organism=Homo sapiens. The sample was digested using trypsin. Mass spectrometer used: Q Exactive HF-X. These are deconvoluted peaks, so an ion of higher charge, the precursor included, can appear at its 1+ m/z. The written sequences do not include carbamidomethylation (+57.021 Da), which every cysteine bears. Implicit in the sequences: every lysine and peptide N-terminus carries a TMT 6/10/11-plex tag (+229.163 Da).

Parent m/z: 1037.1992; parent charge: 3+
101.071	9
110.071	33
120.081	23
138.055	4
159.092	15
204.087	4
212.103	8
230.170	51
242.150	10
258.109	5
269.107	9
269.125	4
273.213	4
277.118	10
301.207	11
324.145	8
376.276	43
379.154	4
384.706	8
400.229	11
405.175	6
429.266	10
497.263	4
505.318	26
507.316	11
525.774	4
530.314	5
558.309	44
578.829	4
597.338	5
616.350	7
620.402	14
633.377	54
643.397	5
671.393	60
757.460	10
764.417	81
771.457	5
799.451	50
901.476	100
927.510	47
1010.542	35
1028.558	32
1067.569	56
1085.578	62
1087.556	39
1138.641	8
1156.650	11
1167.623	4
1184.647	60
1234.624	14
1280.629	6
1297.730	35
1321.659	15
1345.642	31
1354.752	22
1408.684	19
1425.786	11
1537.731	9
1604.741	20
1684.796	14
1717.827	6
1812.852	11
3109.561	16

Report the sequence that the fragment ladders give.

The precursor is at m/z 1037.1992, its charge is 3+, and its neutral mass is 3108.576 Da.

From a start of water plus a proton (19.018), the y ions read from the C-terminal end:
y1 376.276: +357.258 = K(+229.16)
y2 505.318: +129.042 = E
y3 633.377: +128.059 = Q
y4 764.417: +131.040 = M
y5 901.476: +137.059 = H
y6 1087.556: +186.080 = W
y7 1234.624: +147.068 = F
y8 1321.659: +87.035 = S
y9 1408.684: +87.025 = S
y10 1537.731: +129.047 = E
y11 1684.796: +147.065 = F
y 1812.852: +128.056 = a gap that fits Q, or A + G (order open)
Subtract the last y ion from the whole peptide (MH+): 1296.73 = a gap that this step does not resolve

From the N-terminus, the b series, with one proton (1.007) as its origin:
b1 301.207: +300.200 = A with the terminal +229.16
b2 429.266: +128.059 = Q
b3 558.309: +129.043 = E
b4 671.393: +113.084 = L/I
b5 799.451: +128.058 = Q
b6 927.510: +128.059 = Q
b7 1028.558: +101.048 = T
b8 1085.578: +57.020 = G
b9 1184.647: +99.069 = V
b10 1297.730: +113.083 = L/I
b11 1354.752: +57.022 = G
b12 1425.786: +71.034 = A

Calculated mass 3108.574 Da; matched peptide AQELQQTGVLGAFESSFWHMQEK. The ladders do not distinguish L from I.

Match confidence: confident, 99%
Assignments: Imm-Q at 101.071, Imm-H at 110.071, Imm-F at 120.081, Imm-W at 159.092, intact tag at 230.170, int. LQ at 242.150, int. QE at 258.109, int. HM at 269.107, a1 at 273.213, int. FE at 277.118, b1 at 301.207, int. WH at 324.145, y1 at 376.276, int. GAFE at 405.175, b2 at 429.266, y2 at 505.318, a3 at 530.314, b3 at 558.309, y3-NH3 at 616.350, y3 at 633.377, a4 at 643.397, b4 at 671.393, y4 at 764.417, a5 at 771.457, b5 at 799.451, y5 at 901.476, b6 at 927.510, b7-H2O at 1010.542, b7 at 1028.558, b8-H2O at 1067.569, b8 at 1085.578, y6 at 1087.556, a9 at 1156.650, b9-NH3 at 1167.623, b9 at 1184.647, y7 at 1234.624, b10 at 1297.730, y8 at 1321.659, b11 at 1354.752, y9 at 1408.684, b12 at 1425.786, y10 at 1537.731, y11 at 1684.796, y13 at 1812.852